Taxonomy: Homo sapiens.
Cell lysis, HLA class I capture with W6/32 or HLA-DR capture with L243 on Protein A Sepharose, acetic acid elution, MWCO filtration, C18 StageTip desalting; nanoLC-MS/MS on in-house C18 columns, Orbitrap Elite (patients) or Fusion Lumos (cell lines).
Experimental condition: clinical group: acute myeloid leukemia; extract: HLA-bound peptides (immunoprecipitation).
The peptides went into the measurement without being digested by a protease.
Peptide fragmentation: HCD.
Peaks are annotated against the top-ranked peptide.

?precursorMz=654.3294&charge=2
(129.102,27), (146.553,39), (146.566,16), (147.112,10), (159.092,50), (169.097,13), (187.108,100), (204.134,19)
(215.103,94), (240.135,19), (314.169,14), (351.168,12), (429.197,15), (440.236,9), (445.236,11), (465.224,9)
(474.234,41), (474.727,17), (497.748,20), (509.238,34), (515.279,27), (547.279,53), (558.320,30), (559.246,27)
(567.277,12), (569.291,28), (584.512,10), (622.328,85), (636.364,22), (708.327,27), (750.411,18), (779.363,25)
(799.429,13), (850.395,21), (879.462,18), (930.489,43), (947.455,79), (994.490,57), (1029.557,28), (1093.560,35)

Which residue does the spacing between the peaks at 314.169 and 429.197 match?
The distance between the peaks is 115.028, which fits the residue mass of aspartate (D), 115.027.

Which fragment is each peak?
y1-H2O = 129.10; y1 = 147.11; a2 = 187.11; y2 = 204.13; b2 = 215.10; b3 = 314.17; y3 = 351.17; b4 = 429.20; y8^2+ = 440.24; y9^2+ = 497.75; y5 = 509.24; y10-CH4SO^2+ = 515.28; y10^2+ = 547.28; y6 = 622.33; y7 = 750.41; b7 = 799.43; y8 = 879.46; y9-CH4SO = 930.49; y9 = 994.49; y10-CH4SO = 1029.56; y10 = 1093.56

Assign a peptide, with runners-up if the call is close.
DVVDEKISAM[+15.9949]GK
Est. probability: 0.99